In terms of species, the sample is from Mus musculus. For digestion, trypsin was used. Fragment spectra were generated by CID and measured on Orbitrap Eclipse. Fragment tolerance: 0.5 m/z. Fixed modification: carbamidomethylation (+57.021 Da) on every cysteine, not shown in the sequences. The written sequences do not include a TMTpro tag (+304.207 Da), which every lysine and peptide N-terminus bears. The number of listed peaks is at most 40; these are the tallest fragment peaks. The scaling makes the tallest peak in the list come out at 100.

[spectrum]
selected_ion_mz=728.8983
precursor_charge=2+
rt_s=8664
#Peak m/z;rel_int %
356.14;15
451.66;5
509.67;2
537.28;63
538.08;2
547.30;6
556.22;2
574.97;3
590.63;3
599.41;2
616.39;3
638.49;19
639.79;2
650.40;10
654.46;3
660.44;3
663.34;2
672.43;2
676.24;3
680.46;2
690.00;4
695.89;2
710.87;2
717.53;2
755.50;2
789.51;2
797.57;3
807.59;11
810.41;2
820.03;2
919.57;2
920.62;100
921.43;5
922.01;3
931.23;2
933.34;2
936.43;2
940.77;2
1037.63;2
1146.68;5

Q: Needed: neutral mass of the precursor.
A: 1455.782 Da, where the mass equals 2 times (m/z − 1.00728).

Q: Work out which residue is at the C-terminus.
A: Y, that is, tyrosine.

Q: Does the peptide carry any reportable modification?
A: None to report.

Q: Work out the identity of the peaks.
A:
m/z 537.28: y4
m/z 538.08: y4 M+1
m/z 547.30: b2
m/z 650.40: y5
m/z 660.44: b3
m/z 789.51: b4-18
m/z 807.59: b4
m/z 920.62: b5
m/z 921.43: b5 M+1
m/z 1146.68: b7

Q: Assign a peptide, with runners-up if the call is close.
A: LELFLPEEY
Confidence: very strong

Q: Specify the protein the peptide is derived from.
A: Ubiquitin-conjugating enzyme E2 N (Ube2n, P61089), residues 54 to 62.

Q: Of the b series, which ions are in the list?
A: b2, b3, b4, b5 and b7.

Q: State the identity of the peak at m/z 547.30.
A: m/z 547.30 is labelled b2, which refers to the first 2 residues (LE), charge 1+.

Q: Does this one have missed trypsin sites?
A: No.